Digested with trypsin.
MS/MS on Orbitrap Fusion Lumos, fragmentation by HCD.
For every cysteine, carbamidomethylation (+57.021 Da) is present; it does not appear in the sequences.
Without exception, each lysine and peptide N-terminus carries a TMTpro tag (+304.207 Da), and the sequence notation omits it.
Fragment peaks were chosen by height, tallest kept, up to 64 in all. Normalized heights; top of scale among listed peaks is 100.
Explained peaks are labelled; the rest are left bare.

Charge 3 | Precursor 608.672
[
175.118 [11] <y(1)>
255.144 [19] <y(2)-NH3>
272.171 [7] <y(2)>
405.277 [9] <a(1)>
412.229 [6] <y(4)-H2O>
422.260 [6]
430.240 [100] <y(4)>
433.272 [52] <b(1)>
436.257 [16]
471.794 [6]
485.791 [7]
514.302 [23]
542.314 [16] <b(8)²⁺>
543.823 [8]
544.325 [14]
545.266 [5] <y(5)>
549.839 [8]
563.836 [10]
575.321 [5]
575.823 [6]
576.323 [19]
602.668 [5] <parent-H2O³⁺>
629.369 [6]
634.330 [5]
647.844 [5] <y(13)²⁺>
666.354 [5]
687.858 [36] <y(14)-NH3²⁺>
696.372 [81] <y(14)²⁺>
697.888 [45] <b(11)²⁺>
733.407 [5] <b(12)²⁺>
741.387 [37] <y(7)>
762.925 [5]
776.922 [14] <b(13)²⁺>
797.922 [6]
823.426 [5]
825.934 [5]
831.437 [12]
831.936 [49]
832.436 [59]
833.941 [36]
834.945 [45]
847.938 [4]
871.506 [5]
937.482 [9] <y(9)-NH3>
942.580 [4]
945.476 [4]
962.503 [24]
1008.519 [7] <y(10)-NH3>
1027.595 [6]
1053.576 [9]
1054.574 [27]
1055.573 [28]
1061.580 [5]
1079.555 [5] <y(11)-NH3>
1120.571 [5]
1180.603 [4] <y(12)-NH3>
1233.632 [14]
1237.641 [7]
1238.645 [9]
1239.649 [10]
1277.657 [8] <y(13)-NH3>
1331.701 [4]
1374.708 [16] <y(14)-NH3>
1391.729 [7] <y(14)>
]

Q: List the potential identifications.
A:
1. QPPTAAGRPVDASPR [very strong]

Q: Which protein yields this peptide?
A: Cytoplasmic dynein 1 light intermediate chain 1 (DYNC1LI1, Q9Y6G9), residues 386 to 400.

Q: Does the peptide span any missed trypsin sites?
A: It has none.

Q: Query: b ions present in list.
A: b1, b8, b11, b12 and b13.